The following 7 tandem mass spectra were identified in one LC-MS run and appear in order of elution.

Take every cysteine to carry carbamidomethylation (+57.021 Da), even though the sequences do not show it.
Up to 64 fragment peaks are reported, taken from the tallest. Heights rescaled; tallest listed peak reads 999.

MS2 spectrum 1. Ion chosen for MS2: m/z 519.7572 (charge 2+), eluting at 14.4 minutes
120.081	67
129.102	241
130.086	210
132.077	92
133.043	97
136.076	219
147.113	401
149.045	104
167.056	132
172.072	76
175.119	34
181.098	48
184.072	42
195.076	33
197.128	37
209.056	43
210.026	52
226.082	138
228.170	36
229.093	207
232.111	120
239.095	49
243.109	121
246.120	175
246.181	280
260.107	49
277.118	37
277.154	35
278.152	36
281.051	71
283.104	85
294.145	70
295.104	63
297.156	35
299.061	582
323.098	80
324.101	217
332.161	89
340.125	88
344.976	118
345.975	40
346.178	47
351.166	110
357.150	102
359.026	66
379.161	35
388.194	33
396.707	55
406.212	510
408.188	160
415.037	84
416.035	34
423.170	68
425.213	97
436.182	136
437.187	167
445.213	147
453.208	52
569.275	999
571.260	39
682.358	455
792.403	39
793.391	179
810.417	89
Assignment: GGNQLYCVK - firm
Modifications: only the fixed ones
Precursor mass error: +3.3 ppm
Explained intensity: 59%
Bond coverage: 6 of 8
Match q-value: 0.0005
Protein: Complement component C6 (C6, P13671)
Order taken from the database: G1-N3
Fragment matches: y1 147.113, y2 246.181, y3 406.212, y4 569.275, y5 682.358, y6 810.417, b3 229.093, b4 357.150, y1-H2O 129.102, y1-NH3 130.086, y2-H2O 228.170, y6-NH3 793.391, b4-NH3 340.125, b5-NH3 453.208, internal GN 172.072, internal CV-CO 232.111, internal NQ 243.109, internal CV 260.107, internal LY 277.154, internal YC 324.101, internal YCV 423.170, internal LYC 437.187, immonium C(cam) 133.043, immonium Y 136.076

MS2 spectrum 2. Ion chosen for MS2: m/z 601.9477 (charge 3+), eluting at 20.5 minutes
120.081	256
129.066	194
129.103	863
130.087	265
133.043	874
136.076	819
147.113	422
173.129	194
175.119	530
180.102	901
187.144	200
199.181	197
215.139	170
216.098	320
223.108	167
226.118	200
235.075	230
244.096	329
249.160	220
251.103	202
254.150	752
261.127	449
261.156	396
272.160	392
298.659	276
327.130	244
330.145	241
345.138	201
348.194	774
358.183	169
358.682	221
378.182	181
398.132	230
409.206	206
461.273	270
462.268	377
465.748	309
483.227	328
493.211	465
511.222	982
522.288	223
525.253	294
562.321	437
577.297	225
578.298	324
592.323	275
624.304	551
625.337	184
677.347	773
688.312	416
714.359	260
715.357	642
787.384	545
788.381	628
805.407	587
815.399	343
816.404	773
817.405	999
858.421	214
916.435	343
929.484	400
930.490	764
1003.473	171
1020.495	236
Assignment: IM[Oxidation]SYICSQQDTLSNK - firm
Modifications: oxidation on M2
Precursor mass error: +1.9 ppm
Explained intensity: 41%
Bond coverage: 10 of 14
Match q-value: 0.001
Protein: Alpha-fetoprotein (AFP, P02771)
Order taken from the database: I1-M2, S3-Y4, S7-Q8, L12-S13
Fragment matches: y1 147.113, y2 261.156, y4 461.273, y5 562.321, y6 677.347, y7 805.407, y9 1020.495, b2 261.127, b4 511.222, b5 624.304, y1-H2O 129.103, y1-NH3 130.087, y7-NH3 788.381, y8-NH3 916.435, y9-NH3 1003.473, b3-H2O 330.145, b4-H2O 493.211, a4 483.227, internal QDT-H2O 327.130, internal QDT 345.138, immonium C(cam) 133.043, immonium Y 136.076

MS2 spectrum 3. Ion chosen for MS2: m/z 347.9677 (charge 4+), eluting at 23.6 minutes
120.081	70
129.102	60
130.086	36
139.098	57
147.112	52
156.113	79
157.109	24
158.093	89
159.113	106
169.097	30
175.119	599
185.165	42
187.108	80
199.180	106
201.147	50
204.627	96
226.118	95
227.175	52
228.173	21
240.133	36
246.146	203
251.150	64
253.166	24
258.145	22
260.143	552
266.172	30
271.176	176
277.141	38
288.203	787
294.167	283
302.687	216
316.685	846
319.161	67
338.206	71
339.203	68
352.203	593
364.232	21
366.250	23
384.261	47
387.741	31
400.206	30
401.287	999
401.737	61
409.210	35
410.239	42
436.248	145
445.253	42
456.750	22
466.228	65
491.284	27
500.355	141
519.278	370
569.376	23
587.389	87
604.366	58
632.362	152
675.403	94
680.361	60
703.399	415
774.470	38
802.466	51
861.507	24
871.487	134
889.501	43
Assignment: RHPQLAVSVILR - firm
Modifications: none
Precursor mass error: +0.4 ppm
Explained intensity: 83%
Bond coverage: 9 of 11
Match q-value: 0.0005
Protein: Alpha-fetoprotein (AFP, P02771)
Order taken from the database: R1-H2, P3-Q4
Fragment matches: y1 175.119, y2 288.203, y3 401.287, y3++ 201.147, y4 500.355, y5 587.389, b2 294.167, b4 519.278, b4++ 260.143, b5 632.362, b5++ 316.685, b6 703.399, b6++ 352.203, b7 802.466, b7++ 401.737, b8 889.501, b8++ 445.253, y1-H2O 157.109, y1-NH3 158.093, y2-NH3 271.176, y3-NH3 384.261, y5-H2O 569.376, b2-NH3 277.141, b3-H2O++ 187.108, b8-H2O 871.487, b8-H2O++ 436.248, a2 266.172, a4 491.284, a5 604.366, a6 675.403, a7 774.470, a8 861.507, internal IL-CO 199.180, internal PQ 226.118, internal IL 227.175, internal AVS-H2O 240.133, internal AVS 258.145, internal PQL 339.203, internal PQLA 410.239

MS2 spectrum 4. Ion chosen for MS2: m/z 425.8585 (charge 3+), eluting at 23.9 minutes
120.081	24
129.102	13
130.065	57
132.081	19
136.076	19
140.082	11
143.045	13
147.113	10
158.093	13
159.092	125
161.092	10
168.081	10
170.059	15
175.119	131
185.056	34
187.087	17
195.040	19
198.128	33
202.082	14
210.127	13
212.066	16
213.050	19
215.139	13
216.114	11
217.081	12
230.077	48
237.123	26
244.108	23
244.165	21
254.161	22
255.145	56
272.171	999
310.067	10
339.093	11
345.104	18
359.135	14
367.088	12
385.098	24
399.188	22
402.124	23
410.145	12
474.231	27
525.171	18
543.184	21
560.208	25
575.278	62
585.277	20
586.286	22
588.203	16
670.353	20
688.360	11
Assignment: DNDGWLTSDPR - firm
Modifications: none
Precursor mass error: +0.7 ppm
Explained intensity: 77%
Bond coverage: 8 of 10
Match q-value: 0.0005
Protein: Fibrinogen beta chain (FGB, P02675)
Order taken from the database: D1-N2, S8-D9
Fragment matches: y1 175.119, y2 272.171, y4 474.231, y5 575.278, y6 688.360, b2 230.077, b3 345.104, b4 402.124, b5 588.203, y1-NH3 158.093, y2-H2O 254.161, y2-NH3 255.145, y6-H2O 670.353, b2-H2O 212.066, b2-NH3 213.050, b4-NH3 385.098, a2 202.082, a5 560.208, internal LT 215.139, internal GW-CO 216.114, internal GW 244.108, internal DGW 359.135, immonium W 159.092

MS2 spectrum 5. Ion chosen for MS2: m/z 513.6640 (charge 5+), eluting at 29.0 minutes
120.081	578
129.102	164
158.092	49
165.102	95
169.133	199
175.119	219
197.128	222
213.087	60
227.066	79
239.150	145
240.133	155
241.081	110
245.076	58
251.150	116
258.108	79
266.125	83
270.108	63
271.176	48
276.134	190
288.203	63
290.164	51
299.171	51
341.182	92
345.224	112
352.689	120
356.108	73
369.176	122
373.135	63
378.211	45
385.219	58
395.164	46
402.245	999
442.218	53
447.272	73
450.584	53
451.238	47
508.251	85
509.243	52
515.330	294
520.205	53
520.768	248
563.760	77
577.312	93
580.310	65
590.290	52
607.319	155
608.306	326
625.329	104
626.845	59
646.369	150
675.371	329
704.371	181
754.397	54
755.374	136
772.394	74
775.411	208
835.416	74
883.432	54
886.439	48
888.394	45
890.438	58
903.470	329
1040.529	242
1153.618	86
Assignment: QKPDGVFQEDAPVIHQEMIGGLR - firm
Modifications: none
Precursor mass error: -0.7 ppm
Explained intensity: 86%
Bond coverage: 14 of 22
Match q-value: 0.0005
Protein: Complement C3 (C3, P01024)
Order taken from the database: Q1-V6, Q8-A11
Fragment matches: y1 175.119, y2 288.203, y3 345.224, y4 402.245, y5 515.330, y6 646.369, y7 775.411, y8 903.470, y9 1040.529, y9++ 520.768, y10 1153.618, y10++ 577.312, y11++ 626.845, y12++ 675.371, y12+++ 450.584, b6 625.329, b7 772.394, y1-NH3 158.092, y2-NH3 271.176, y4-NH3 385.219, y8-NH3 886.439, b2-H2O 239.150, b2-NH3 240.133, b2-H2O++ 120.081, b5-H2O 508.251, b6-H2O 607.319, b6-NH3 608.306, b7-NH3 755.374, b8-NH3 883.432, b8-NH3++ 442.218, b10-H2O++ 563.760, internal PV-CO 169.133, internal PV 197.128, internal PD 213.087, internal ED-H2O 227.066, internal ED 245.076, internal IH 251.150, internal QE 258.108, internal HQ 266.125, internal PDG 270.108, internal FQ 276.134, internal KPD 341.182, internal PDGV 369.176, internal QED 373.135, internal HQE 395.164, internal PVIH 447.272, internal FQED 520.205, internal PVIHQE 704.371

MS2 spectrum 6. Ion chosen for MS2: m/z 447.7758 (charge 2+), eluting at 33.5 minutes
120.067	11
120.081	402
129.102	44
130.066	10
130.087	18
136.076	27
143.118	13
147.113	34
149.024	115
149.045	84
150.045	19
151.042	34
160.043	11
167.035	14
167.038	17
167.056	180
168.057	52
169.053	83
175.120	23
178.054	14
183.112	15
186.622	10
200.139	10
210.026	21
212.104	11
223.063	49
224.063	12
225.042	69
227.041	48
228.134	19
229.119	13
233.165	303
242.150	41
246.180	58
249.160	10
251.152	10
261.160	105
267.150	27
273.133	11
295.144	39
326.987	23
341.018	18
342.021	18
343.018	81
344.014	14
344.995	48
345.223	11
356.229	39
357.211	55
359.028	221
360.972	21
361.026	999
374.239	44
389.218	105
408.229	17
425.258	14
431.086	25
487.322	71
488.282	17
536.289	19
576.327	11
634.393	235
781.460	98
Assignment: LFFLQVK - good
Modifications: none
Precursor mass error: -0.5 ppm
Explained intensity: 38%
Bond coverage: 6 of 6
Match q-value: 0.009
Order taken from the database: none
Fragment matches: y1 147.113, y2 246.180, y3 374.239, y4 487.322, y5 634.393, y6 781.460, b2 261.160, b3 408.229, y1-H2O 129.102, y1-NH3 130.087, y3-H2O 356.229, y3-NH3 357.211, a2 233.165, internal FLQ 389.218, internal FFLQ 536.289, immonium F 120.081

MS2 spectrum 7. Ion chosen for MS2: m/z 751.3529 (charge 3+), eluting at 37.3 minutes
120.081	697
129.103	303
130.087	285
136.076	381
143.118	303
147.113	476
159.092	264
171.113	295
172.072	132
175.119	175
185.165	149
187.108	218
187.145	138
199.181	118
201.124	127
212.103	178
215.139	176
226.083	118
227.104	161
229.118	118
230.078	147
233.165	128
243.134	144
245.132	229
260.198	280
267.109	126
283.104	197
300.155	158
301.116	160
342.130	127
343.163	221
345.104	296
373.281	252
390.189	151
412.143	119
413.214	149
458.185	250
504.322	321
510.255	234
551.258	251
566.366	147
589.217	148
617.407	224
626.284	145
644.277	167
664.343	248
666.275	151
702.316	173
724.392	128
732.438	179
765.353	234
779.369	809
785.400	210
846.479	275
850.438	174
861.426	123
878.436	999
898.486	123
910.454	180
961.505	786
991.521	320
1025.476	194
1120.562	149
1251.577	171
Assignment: GLEWMGLVDPEDGETIYAEK - good
Modifications: none
Precursor mass error: +0.6 ppm
Explained intensity: 24%
Bond coverage: 8 of 19
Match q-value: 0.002
Protein: Immunoglobulin heavy variable 1-69-2 (IGHV1-69-2, A0A0G2JMI3)
Order taken from the database: G1-L2, W4-D9, P10-E11, G13-E14, T15-I16, Y17-E19
Fragment matches: y1 147.113, y4 510.255, y6 724.392, y8 910.454, y9 1025.476, y11 1251.577, y11++ 626.284, b2 171.113, b3 300.155, y1-H2O 129.103, y1-NH3 130.087, a2 143.118, internal DPE 342.130, immonium Y 136.076, immonium W 159.092

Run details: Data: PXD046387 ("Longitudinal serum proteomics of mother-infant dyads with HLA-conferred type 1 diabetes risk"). This sample is of Homo sapiens origin. Serum diluted in 8 M urea, reduced (DTT), alkylated (IAA), trypsin digested, SepPak desalted; 500 ng on EASY-nLC 1200 with 40 cm C18 column, Q Exactive HF, data-dependent top-15 HCD. Conditions of this sample: material: cord blood serum; clinical group: HLA-conferred type 1 diabetes risk; time: birth. For digestion, trypsin was used. The instrument in this experiment was Q Exactive HF; ions were fragmented by HCD.